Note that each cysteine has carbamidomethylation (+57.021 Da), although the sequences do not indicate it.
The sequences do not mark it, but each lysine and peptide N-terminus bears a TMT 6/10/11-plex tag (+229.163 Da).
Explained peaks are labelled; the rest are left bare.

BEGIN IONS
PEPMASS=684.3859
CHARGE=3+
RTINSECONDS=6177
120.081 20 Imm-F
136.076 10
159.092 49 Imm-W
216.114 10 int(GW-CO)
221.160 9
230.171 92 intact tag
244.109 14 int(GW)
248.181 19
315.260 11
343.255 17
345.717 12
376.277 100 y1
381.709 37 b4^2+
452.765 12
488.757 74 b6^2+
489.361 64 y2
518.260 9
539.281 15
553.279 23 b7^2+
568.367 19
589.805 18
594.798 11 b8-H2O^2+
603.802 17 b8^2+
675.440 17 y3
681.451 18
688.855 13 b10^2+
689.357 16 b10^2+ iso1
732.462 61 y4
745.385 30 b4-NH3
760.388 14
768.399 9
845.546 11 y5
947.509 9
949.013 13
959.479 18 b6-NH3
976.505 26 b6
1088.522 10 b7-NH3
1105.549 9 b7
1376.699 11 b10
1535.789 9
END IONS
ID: FNRDVDETIGWIK (confident)
PTMs: only the fixed ones | Formula: C88[13C]8H149N21[15N]2O26 | Calculated monoisotopic mass: 2050.1253 Da | Mass error: +5.1 ppm | Cleavages seen: 8 of 12 | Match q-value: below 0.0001 | Protein match: Spectrin alpha chain, non-erythrocytic 1 (Sptan1, P16546) | Order taken from the database: F1-D4, V5-D6

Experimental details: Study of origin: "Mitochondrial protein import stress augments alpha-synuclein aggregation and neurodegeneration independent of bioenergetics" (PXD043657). Material from Mus musculus was analysed. Sample details: material: spinal cord, Triton X-100 insoluble fraction; extract: 0.5% Triton X-100 insoluble fraction. Proteolysis was carried out with trypsin. Tandem mass spectra were obtained on Orbitrap Fusion Lumos.